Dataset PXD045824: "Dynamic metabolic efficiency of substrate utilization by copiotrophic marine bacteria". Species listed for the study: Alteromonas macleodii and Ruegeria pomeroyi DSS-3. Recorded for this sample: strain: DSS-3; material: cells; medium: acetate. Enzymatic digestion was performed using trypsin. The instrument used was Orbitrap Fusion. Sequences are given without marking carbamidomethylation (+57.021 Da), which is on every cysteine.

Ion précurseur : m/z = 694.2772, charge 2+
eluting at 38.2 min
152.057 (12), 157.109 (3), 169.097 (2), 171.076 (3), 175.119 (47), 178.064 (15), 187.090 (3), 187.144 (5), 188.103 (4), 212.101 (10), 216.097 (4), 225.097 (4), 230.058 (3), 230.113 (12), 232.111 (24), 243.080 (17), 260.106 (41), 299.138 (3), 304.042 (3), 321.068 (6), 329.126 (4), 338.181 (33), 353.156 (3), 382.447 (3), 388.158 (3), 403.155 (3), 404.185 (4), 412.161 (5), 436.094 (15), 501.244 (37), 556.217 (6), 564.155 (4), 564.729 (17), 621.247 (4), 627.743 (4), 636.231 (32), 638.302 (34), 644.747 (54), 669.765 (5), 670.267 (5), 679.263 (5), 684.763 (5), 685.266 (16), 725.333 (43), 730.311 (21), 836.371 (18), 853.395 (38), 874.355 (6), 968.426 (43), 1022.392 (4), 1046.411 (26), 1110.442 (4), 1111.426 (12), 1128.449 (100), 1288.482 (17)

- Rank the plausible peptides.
  VCCDQSHYYR
Conf.: secure, 99%
Competing matches: none

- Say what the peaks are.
  157.109 y1-H2O+, 175.119 y1+, 188.103 internal-QS-CO, 216.097 internal-QS, 225.097 internal-SH, 232.111 a2+, 260.106 b2+, 321.068 internal-CC, 338.181 y2+, 353.156 internal-QSH, 388.158 internal-SHY, 436.094 internal-CCD, 501.244 y3+, 556.217 y8-NH3++, 564.155 internal-CCDQ, 564.729 y8++, 636.231 y9-NH3++, 638.302 y4+, 644.747 y9++, 685.266 precursor-H2O++, 725.333 y5+, 836.371 y6-NH3+, 853.395 y6+, 968.426 y7+, 1110.442 y8-H2O+, 1111.426 y8-NH3+, 1128.449 y8+, 1288.482 y9+

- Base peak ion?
  m/z 1128.449 is labelled y8+, which refers to the last 8 residues (CDQSHYYR), charge 1+.

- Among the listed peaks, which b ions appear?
  b2.